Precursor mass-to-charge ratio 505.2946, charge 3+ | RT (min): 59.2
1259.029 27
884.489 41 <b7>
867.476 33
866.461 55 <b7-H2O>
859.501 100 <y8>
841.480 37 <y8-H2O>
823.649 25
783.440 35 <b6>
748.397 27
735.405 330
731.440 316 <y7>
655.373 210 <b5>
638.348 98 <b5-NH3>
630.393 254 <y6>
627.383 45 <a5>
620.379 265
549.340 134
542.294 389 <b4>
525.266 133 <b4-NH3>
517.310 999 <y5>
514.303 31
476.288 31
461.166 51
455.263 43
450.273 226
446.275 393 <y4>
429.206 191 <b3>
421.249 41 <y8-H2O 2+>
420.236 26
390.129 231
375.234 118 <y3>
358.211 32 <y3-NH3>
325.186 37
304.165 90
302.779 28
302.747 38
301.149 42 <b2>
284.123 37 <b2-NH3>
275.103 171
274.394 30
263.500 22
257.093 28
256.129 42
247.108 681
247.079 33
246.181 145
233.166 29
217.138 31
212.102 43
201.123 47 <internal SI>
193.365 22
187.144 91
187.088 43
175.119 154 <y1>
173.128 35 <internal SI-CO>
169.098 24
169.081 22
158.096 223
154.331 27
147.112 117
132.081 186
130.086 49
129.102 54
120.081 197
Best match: DK[Carbamidomethyl]QLIQTLAASIR
Certainty: low, 45%
Competing matches: [Carbamidomethyl]-DKQLIQTLAASIR [very low, 25%]
The fragments leave the site open.

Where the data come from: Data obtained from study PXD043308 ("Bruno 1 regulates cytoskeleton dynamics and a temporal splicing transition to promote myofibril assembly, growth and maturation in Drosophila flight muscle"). The sample analysed here came from Drosophila melanogaster. Experimental condition: material: flight muscle. Proteolysis: trypsin. Instrument: Q Exactive HF; fragmentation: HCD.